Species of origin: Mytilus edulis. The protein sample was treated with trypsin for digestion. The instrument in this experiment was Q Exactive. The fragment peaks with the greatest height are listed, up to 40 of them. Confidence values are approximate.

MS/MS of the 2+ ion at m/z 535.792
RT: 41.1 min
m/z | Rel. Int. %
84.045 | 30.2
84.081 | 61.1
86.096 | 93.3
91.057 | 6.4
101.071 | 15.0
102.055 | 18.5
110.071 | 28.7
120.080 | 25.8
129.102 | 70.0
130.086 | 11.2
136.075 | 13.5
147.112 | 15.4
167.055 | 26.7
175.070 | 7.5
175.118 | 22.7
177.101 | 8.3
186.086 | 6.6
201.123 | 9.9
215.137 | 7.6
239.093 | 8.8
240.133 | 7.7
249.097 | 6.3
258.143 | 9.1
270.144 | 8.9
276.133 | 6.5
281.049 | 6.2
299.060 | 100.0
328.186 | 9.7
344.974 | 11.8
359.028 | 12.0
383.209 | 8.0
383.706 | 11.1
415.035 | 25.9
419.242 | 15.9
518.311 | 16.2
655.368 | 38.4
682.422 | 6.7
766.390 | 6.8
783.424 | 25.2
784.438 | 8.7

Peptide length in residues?
9 residues.

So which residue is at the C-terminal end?
The residue is arginine (R).

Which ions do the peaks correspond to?
84.045 [imm(Q-NH3)], 86.096 [imm(L/I)], 101.071 [imm(Q)], 110.071 [imm(H)], 175.070 [b2+], 175.118 [y1+], 270.144 [b3-H2O+], 328.186 [y5++], 383.209 [b7++], 383.706 [y6-NH3++], 419.242 [y3+], 518.311 [y4+], 655.368 [y5+], 766.390 [y6-NH3+], 783.424 [y6+]

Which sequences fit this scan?
SSIQHVLMR (high, 99%)

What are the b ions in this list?
b2 and b7.

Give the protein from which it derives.
SAM50 (MEDL_36870, A0A8S3STP7), residues 255 to 263.